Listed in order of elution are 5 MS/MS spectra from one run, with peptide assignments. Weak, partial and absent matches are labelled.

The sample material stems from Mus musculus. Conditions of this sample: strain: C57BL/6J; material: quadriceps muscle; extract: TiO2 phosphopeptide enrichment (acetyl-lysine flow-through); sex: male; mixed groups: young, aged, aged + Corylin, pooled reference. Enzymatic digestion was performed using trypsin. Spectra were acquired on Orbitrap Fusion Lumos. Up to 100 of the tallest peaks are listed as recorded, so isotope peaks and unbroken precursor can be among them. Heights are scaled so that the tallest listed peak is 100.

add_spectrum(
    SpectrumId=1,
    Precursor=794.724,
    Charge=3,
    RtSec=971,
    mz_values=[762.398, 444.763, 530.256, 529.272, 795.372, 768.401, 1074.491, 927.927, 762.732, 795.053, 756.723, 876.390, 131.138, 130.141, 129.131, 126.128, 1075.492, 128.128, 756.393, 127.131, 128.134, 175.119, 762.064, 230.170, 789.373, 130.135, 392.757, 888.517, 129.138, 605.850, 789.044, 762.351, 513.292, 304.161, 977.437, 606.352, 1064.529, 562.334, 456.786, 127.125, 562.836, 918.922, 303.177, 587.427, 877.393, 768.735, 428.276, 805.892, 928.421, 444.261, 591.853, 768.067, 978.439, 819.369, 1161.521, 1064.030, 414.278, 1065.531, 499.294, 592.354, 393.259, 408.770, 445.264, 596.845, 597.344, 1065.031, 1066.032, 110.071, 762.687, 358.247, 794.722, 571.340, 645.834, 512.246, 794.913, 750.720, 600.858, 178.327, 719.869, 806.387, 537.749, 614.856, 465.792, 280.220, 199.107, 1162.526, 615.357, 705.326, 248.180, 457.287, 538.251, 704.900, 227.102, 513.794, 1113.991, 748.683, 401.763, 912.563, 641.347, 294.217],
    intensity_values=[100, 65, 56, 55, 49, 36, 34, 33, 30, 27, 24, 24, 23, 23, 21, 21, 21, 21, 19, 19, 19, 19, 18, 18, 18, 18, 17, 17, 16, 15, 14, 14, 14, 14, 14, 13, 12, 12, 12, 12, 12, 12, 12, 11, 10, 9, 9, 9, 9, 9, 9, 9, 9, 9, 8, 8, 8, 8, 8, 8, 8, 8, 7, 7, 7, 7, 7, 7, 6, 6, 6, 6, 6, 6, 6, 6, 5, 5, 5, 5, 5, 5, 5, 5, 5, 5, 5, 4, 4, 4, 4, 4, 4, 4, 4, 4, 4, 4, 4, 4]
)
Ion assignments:
mz,ion
175.119,y1
705.326,y9
762.351,y10
819.369,y11
876.390,y12
977.437,y13
1074.491,y14
537.749,y14++
1161.521,y15
587.427,b1
294.217,b1++
358.247,b2++
392.757,b3-H3PO4++
428.276,b4-H3PO4++
912.563,b5-H3PO4
456.786,b5-H3PO4++
562.334,b7-H3PO4++
605.850,b8-H3PO4++
645.834,b8-H2O++
704.900,b10-H3PO4++
762.064,p-H3PO4+++
789.044,p-NH3+++
794.722,p+++
230.170,intact tag
126.128,tag reporter
127.125,tag reporter
127.131,tag reporter
128.128,tag reporter
128.134,tag reporter
129.131,tag reporter
129.138,tag reporter
130.135,tag reporter
130.141,tag reporter
131.138,tag reporter
393.259,b3-H3PO4++ 13C
457.287,b5-H3PO4++ 13C
538.251,y14++ 13C
562.836,b7-H3PO4++ 13C
606.352,b8-H3PO4++ 13C
789.373,p-NH3+++ 13C
877.393,y12 13C
978.439,y13 13C
1075.492,y14 13C
1162.526,y15 13C
Call: [+229.1629]-K[+229.1629]QS[+79.9663]AGPNSPTGGGGGGGSGGTR
Match confidence: 0.99
Monoisotopic mass: 2381.1491 Da

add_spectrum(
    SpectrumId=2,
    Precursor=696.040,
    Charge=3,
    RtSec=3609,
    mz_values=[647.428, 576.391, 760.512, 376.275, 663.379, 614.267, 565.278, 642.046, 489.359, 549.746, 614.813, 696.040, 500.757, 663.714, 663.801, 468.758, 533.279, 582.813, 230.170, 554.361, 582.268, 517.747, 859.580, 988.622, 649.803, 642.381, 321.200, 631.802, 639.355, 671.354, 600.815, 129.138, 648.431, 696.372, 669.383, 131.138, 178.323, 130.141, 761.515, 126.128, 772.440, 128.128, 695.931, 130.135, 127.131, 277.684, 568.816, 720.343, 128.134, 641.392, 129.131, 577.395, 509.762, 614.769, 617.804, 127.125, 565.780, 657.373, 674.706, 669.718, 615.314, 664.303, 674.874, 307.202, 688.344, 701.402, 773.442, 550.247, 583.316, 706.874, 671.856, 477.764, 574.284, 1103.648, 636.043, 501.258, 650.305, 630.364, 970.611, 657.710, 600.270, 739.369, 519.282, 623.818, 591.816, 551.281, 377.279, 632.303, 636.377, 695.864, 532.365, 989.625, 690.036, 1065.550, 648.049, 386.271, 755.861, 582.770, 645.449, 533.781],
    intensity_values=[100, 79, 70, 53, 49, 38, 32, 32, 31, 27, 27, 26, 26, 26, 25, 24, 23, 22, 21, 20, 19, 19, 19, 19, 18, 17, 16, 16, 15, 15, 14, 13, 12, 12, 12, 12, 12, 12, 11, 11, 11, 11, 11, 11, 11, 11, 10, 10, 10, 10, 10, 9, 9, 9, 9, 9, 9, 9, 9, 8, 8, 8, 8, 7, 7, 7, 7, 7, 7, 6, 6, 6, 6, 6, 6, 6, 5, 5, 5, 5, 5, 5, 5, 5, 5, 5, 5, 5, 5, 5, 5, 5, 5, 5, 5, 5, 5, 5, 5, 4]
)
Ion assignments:
mz,ion
376.275,y1
489.359,y2
576.391,y3
647.428,y4
760.512,y5
859.580,y6
988.622,y7
1103.648,y8
386.271,b1
739.369,b4
549.746,b7++
614.267,b8++
663.801,b9++
720.343,b10++
755.861,b11++
970.611,y7-H2O
554.361,b3-H3PO4
277.684,b3-H3PO4++
641.392,b4-H3PO4
321.200,b4-H3PO4++
500.757,b7-H3PO4++
565.278,b8-H3PO4++
614.813,b9-H3PO4++
671.354,b10-H3PO4++
706.874,b11-H3PO4++
663.379,p-H3PO4+++
674.706,p-CH4SO+++
690.036,p-H2O+++
696.040,p+++
230.170,intact tag
126.128,tag reporter
127.125,tag reporter
127.131,tag reporter
128.128,tag reporter
128.134,tag reporter
129.131,tag reporter
129.138,tag reporter
130.135,tag reporter
130.141,tag reporter
131.138,tag reporter
377.279,y1 13C
501.258,b7-H3PO4++ 13C
550.247,b7++ 13C
565.780,b8-H3PO4++ 13C
577.395,y3 13C
614.769,b8++ 13C
615.314,b9-H3PO4++ 13C
648.431,y4 13C
663.714,p-H3PO4+++ 13C
664.303,b9++ 13C
671.856,b10-H3PO4++ 13C
696.372,p+++ 13C
761.515,y5 13C
989.625,y7 13C
Call: [+229.1629]-RVS[+79.9663]SPM[+15.9949]DEVLASLK[+229.1629]
Match confidence: 0.95
Monoisotopic mass: 2085.0947 Da

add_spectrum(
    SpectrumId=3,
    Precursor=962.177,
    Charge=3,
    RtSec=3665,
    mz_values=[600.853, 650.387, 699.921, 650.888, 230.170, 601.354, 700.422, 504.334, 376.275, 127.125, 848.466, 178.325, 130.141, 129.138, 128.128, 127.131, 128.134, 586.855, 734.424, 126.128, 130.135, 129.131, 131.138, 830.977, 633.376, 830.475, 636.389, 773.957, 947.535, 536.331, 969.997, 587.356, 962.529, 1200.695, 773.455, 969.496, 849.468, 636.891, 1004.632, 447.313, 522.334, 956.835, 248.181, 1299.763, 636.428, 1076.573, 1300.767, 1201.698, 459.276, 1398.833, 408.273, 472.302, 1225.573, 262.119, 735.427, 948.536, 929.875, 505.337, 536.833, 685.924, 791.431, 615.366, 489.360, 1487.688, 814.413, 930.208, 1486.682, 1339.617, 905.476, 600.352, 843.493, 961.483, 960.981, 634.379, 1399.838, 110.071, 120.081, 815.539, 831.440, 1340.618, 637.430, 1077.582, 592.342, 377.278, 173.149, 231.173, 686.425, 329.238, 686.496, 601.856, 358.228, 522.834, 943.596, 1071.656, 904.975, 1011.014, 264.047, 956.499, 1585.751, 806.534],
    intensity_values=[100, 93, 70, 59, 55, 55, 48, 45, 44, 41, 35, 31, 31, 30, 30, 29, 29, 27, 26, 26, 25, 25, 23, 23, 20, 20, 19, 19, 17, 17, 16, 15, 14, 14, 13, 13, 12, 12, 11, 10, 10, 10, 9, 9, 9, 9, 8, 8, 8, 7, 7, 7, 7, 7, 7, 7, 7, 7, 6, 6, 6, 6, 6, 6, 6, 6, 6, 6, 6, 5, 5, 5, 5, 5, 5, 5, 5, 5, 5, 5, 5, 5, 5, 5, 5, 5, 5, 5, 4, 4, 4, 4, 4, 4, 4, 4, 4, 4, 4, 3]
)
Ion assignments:
mz,ion
376.275,y1
447.313,y2
504.334,y3
633.376,y4
734.424,y5
848.466,y6
947.535,y7
1076.573,y8
1225.573,y9
1339.617,y10
1486.682,y11
1585.751,y12
329.238,b1
686.496,b2
815.539,b3
408.273,b3++
943.596,b4
472.302,b4++
1071.656,b5
536.331,b5++
1200.695,b6
600.853,b6++
1299.763,b7
650.387,b7++
1398.833,b8
699.921,b8++
773.455,b9++
830.475,b10++
904.975,b11++
969.496,b12++
615.366,y4-H2O
831.440,y6-NH3
592.342,b6-NH3++
262.119,internal-FN
264.047,internal-NC[+45.9877]
120.081,imm F
230.170,intact tag
126.128,tag reporter
127.125,tag reporter
127.131,tag reporter
128.128,tag reporter
128.134,tag reporter
129.131,tag reporter
129.138,tag reporter
130.135,tag reporter
130.141,tag reporter
131.138,tag reporter
231.173,intact tag 13C
377.278,y1 13C
505.337,y3 13C
536.833,b5++ 13C
601.354,b6++ 13C
601.856,b6++ 13C2
634.379,y4 13C
650.888,b7++ 13C
700.422,b8++ 13C
735.427,y5 13C
773.957,b9++ 13C
830.977,b10++ 13C
849.468,y6 13C
905.476,b11++ 13C
948.536,y7 13C
969.997,b12++ 13C
1077.582,y8 13C
1201.698,b6 13C
1300.767,b7 13C
1340.618,y10 13C
1399.838,b8 13C
1487.688,y11 13C
Call: [+229.1629]-VK[+229.1629]EQQEVVFNC[+45.9877]EVNTEGAK[+229.1629]
Match confidence: 0.99
Monoisotopic mass: 2883.5079 Da

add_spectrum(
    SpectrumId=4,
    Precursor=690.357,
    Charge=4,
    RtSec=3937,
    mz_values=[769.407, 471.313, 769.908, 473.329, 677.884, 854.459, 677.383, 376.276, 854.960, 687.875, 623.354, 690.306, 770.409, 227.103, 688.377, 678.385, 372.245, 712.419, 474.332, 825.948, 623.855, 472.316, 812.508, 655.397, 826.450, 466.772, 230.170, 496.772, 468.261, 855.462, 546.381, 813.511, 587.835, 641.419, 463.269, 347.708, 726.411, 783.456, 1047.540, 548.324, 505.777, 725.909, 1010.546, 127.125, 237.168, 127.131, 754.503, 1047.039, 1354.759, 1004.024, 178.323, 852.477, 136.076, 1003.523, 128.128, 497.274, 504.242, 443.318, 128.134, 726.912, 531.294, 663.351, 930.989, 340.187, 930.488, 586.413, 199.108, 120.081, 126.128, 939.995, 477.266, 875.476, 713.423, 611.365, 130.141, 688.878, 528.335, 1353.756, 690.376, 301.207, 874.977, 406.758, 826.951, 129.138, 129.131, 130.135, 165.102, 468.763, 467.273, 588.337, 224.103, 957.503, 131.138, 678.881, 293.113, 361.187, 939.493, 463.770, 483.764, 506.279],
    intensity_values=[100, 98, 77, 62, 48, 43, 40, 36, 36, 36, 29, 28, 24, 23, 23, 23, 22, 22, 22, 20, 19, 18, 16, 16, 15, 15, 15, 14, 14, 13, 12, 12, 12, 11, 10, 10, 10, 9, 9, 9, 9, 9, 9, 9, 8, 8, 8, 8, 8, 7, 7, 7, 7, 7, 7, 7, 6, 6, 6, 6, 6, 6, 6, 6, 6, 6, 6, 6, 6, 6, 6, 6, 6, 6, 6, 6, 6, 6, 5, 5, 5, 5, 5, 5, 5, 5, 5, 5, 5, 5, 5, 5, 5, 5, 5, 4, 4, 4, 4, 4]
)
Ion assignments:
mz,ion
376.276,y1
548.324,y3
663.351,y4
466.772,y6++
531.294,y7++
587.835,y8++
623.354,y9++
687.875,y10++
769.407,y11++
825.948,y12++
854.459,y13++
301.207,b1
372.245,b2
471.313,b3
655.397,b5
712.419,b6
783.456,b7
939.493,y15-H3PO4++
1003.523,y17-H3PO4++
1047.039,y18-H3PO4++
852.477,b8-H3PO4
1010.546,b10-H3PO4
443.318,a3
293.113,internal-YE
136.076,imm Y
230.170,intact tag
126.128,tag reporter
127.125,tag reporter
127.131,tag reporter
128.128,tag reporter
128.134,tag reporter
129.131,tag reporter
129.138,tag reporter
130.135,tag reporter
130.141,tag reporter
131.138,tag reporter
467.273,y6++ 13C
472.316,b3 13C
588.337,y8++ 13C
623.855,y9++ 13C
688.377,y10++ 13C
688.878,y10++ 13C2
713.423,b6 13C
769.908,y11++ 13C
770.409,y11++ 13C2
826.450,y12++ 13C
826.951,y12++ 13C2
854.960,y13++ 13C
855.462,y13++ 13C2
939.995,y15-H3PO4++ 13C
1004.024,y17-H3PO4++ 13C
1047.540,y18-H3PO4++ 13C
Call: [+229.1629]-AAVPSGAS[+79.9663]TGIYEALELRDGDK[+229.1629]
Match confidence: 0.95
Monoisotopic mass: 2757.3992 Da

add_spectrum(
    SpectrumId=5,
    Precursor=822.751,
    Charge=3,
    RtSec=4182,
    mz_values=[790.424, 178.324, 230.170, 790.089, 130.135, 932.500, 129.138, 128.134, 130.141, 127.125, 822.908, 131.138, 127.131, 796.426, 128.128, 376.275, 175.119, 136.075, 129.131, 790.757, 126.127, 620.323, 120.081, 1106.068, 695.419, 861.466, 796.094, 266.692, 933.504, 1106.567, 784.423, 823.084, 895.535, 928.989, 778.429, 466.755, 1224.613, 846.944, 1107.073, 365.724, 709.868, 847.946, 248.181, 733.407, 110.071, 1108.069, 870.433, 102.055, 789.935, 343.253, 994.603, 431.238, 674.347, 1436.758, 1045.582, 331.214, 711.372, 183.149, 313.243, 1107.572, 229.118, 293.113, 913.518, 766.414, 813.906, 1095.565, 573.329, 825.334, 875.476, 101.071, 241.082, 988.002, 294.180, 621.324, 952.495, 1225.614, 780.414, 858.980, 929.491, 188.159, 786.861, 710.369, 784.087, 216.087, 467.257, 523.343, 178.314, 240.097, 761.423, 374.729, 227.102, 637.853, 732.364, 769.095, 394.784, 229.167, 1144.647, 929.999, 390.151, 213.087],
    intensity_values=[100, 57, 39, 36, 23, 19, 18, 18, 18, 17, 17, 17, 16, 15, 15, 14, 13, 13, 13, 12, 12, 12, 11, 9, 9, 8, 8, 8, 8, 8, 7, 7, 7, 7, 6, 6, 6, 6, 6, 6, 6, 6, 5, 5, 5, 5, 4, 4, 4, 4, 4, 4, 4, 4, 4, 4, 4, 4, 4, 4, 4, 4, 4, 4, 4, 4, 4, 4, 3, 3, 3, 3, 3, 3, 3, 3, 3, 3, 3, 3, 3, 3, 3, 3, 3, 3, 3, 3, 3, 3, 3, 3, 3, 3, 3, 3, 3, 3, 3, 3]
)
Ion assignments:
mz,ion
175.119,y1
266.692,y2++
331.214,y3++
620.323,b3
733.407,b4
790.424,b5
861.466,b6
932.500,b7
1095.565,b8
1224.613,b9
1436.758,b11
365.724,y4-H3PO4++
466.755,y6-H3PO4++
1045.582,y7-H3PO4
1144.647,y8-H3PO4
790.089,p-H3PO4+++
229.118,internal-DL
293.113,internal-YE
101.071,imm Q
102.055,imm E
120.081,imm F
136.075,imm Y
230.170,intact tag
126.127,tag reporter
127.125,tag reporter
127.131,tag reporter
128.128,tag reporter
128.134,tag reporter
129.131,tag reporter
129.138,tag reporter
130.135,tag reporter
130.141,tag reporter
131.138,tag reporter
467.257,y6-H3PO4++ 13C
621.324,b3 13C
933.504,b7 13C
1225.614,b9 13C
Call: [+229.1629]-FQDLGAAYEVLSDS[+79.9663]EK[+229.1629]R
Match confidence: 0.65
Next best: [+229.1629]-FQDLGAAYEVLS[+79.9663]DSEK[+229.1629]R - 0.30
Too few site-determining ions to place the modification firmly.